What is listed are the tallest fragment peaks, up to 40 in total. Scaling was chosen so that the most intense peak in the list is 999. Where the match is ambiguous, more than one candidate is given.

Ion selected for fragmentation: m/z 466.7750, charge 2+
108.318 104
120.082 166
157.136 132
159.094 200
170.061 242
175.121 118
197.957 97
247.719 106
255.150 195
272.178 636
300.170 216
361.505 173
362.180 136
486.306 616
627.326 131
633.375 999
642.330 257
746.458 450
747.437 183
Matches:
1. WLFPLTR	almost certain, 99%
Mods: none | Calculated monoisotopic mass: 931.5280 Da | Precursor mass error: +8.0 ppm | Matched intensity: 66% | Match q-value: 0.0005 | Protein: 4-hydroxybenzoate decarboxylase subunit C (DEACI_2493, A0A8S0WPC2) | Location: 105-111 | Observed mass: 931.535 Da | Order not shown by the fragments: P4-T6
Peak labels:
108.318 104 [n/a]
120.082 166 [immonium F]
157.136 132 [n/a]
159.094 200 [immonium W]
170.061 242 [n/a]
175.121 118 [y1]
197.957 97 [n/a]
247.719 106 [n/a]
255.150 195 [n/a]
272.178 636 [a2]
300.170 216 [b2]
361.505 173 [n/a]
362.180 136 [n/a]
486.306 616 [y4]
627.326 131 [n/a]
633.375 999 [y5]
642.330 257 [n/a]
746.458 450 [y6]
747.437 183 [n/a]

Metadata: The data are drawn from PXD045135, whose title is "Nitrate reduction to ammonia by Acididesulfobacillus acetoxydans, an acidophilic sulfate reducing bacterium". Biological source: Acididesulfobacillus acetoxydans. Experimental condition: strain: DSM 29876; material: cells; medium: anoxic basal medium with glycerol and yeast extract; time: mid-exponential phase; treatment: nitrate as electron acceptor (20 mM nitrate). Proteins were proteolysed with trypsin. The fragmentation method was HCD, and the measurements were made on Orbitrap Exploris 480.